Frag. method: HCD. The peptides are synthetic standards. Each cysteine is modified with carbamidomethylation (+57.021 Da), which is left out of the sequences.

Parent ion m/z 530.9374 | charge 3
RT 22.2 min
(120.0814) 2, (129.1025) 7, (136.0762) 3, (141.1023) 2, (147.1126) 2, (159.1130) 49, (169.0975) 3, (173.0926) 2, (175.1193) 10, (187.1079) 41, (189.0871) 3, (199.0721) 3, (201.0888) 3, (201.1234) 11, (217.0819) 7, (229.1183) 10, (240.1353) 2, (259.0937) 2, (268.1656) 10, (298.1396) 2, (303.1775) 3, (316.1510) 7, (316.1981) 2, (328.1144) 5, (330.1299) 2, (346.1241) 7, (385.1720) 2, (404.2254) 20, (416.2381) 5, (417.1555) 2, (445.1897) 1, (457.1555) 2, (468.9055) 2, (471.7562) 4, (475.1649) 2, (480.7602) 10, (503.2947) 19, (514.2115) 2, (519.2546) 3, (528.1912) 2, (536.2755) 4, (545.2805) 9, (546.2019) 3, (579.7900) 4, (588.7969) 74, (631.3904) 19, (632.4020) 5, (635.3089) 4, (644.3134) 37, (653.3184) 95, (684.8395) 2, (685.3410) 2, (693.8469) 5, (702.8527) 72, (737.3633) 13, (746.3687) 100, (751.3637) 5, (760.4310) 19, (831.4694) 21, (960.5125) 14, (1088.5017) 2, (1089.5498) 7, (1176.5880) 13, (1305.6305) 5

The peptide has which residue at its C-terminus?
R, that is, arginine.

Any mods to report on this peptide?
Negative.

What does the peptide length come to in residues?
A total of 14 residues.

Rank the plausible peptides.
VSVESEEAEKVTQR, probability 99%

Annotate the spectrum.
159.1130  a2
169.0975  b2-H2O
173.0926  int. EA-CO
175.1193  y1
187.1079  b2
189.0871  int. ES-CO
199.0721  int. ES-H2O
201.0888  int. EA
201.1234  int. VT
217.0819  int. ES
229.1183  int. VE
259.0937  int. EE
268.1656  b3-H2O
298.1396  int. SVE-H2O
303.1775  y2
316.1510  int. SVE
316.1981  y5 2+
328.1144  int. ESE-H2O
330.1299  int. EEA
346.1241  int. ESE
404.2254  y3
416.2381  y7 2+
468.9055  y12 3+
471.7562  y8-H2O 2+
475.1649  int. ESEE
480.7602  y8 2+
503.2947  y4
536.2755  y9-H2O 2+
545.2805  y9 2+
579.7900  y10-H2O 2+
588.7969  y10 2+
631.3904  y5
644.3134  y11-H2O 2+
653.3184  y11 2+
693.8469  y12-H2O 2+
702.8527  y12 2+
737.3633  y13-H2O 2+
746.3687  y13 2+
760.4310  y6
831.4694  y7
960.5125  y8
1088.5017  b10
1089.5498  y9
1176.5880  y10
1305.6305  y11